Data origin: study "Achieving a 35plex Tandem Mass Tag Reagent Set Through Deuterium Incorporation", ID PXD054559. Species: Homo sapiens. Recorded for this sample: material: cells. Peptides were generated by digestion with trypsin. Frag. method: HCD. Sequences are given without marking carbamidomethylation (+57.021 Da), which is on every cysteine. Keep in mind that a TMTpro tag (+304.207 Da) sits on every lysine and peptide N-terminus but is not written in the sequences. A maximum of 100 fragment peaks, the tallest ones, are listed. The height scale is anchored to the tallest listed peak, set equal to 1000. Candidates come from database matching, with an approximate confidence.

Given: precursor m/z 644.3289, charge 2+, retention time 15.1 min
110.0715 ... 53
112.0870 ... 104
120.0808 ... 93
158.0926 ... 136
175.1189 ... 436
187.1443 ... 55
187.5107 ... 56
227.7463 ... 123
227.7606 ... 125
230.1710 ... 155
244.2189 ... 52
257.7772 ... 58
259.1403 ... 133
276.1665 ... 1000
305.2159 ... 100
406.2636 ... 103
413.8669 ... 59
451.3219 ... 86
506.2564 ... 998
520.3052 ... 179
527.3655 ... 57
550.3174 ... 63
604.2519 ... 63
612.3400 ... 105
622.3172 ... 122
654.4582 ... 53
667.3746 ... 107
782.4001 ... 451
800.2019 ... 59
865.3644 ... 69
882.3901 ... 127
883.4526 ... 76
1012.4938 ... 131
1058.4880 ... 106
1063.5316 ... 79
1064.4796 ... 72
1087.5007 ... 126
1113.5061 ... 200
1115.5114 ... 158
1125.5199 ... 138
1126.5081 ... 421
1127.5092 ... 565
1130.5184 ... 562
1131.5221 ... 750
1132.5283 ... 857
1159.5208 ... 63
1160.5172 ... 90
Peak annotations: [(175.1189, "y1 +R"), (276.1665, "y2 +T"), (506.2564, "y4 +TE"), (882.3901, "y7 +NFD"), (406.2636, "b1 +T"), (520.3052, "b2 +N"), (667.3746, "b3 +F"), (782.4001, "b4 +D"), (883.4526, "b5 +T"), (1012.4938, "b6 +E"), (158.0926, "y1-NH3"), (259.1403, "y2-NH3"), (604.2519, "y5-NH3"), (865.3644, "y7-NH3"), (112.0870, "immonium R-NH3"), (120.0808, "immonium F"), (305.2159, "tag ion")]
Call: TNFDTETR
Estimated probability: 99%
Modifications: only the fixed ones | Elemental formula: C48[13C]7H87N13[15N]2O20 | Precursor mass error: +0.4 ppm | Explained intensity: 44% | Backbone bonds with an ion: 7 of 7 | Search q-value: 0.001 | Protein: Centrosomal protein of 97 kDa (CEP97, Q8IW35) | Taxon: Homo sapiens | Precursor neutral mass: 1286.643 Da